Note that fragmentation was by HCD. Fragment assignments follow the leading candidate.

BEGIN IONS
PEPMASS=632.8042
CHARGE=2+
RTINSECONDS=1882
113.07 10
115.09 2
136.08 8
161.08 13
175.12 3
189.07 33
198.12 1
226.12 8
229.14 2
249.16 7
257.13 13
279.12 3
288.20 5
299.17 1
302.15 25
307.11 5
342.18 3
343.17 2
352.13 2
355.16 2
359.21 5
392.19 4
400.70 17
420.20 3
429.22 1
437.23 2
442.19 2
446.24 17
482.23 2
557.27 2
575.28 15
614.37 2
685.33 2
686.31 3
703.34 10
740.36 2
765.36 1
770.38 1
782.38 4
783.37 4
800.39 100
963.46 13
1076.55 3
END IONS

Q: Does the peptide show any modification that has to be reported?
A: No, nothing to report.

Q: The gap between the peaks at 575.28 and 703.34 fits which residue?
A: The two peaks differ by 128.06; this matches glutamine (Q), residue mass 128.06.

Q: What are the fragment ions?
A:
m/z 136.08: Y immonium
m/z 161.08: a2
m/z 175.12: y1
m/z 189.07: b2
m/z 198.12: PQ-CO internal
m/z 226.12: PQ internal
m/z 302.15: b3
m/z 342.18: y3-NH3
m/z 343.17: y6-H2O²⁺
m/z 355.16: PQE internal
m/z 359.21: y3
m/z 392.19: y7-NH3²⁺
m/z 400.70: y7²⁺
m/z 429.22: y4-NH3
m/z 442.19: PQES internal
m/z 446.24: y4
m/z 482.23: y8²⁺
m/z 557.27: y5-H2O
m/z 575.28: y5
m/z 685.33: y6-H2O
m/z 686.31: y6-NH3
m/z 703.34: y6
m/z 782.38: y7-H2O
m/z 783.37: y7-NH3
m/z 800.39: y7
m/z 963.46: y8
m/z 1076.55: y9

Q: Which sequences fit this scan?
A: GMLYPQESPSR
Est. probability: 99%

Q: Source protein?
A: Beta-glucuronidase (GUSB, P08236), residues 26 to 36.

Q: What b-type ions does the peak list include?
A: b2 and b3.

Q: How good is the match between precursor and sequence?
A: The theoretical m/z is 632.8032, which gives an error of +1.6 ppm.

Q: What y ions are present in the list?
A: y1, y3, y4, y5, y6, y7, y8 and y9.